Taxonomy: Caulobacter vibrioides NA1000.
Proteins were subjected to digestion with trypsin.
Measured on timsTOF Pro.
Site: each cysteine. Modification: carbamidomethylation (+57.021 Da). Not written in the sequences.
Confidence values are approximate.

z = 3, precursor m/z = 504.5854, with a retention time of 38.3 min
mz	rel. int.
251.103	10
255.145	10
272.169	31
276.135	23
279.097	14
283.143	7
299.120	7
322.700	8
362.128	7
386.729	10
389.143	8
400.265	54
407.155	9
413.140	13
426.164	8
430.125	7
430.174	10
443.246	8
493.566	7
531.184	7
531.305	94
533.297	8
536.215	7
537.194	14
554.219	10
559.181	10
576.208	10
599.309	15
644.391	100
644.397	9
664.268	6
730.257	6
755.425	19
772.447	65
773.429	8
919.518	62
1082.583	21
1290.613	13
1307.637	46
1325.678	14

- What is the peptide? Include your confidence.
  WQDYFQLMKPR 99%

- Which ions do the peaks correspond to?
  internal DY-CO 251.103
y2-NH3 255.145
y2 272.169
internal FQ 276.135
internal DY 279.097
y5^2+ 322.700
y6^2+ 386.729
y3 400.265
internal QDY 407.155
b3-NH3 413.140
internal DYF 426.164
b3 430.174
y4 531.305
b4-NH3 576.208
y9^2+ 599.309
y5 644.391
y6-NH3 755.425
y6 772.447
y7 919.518
y8 1082.583
y10-H2O 1307.637
y10 1325.678

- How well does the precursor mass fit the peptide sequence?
  Error in ppm: -3.1 (calculated m/z 504.5870).

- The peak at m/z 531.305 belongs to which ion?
  Ion y4 is the peak at m/z 531.305: the last 4 residues (MKPR), charge 1+.

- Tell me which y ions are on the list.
  y2, y3, y4, y5, y6, y7, y8, y9 and y10.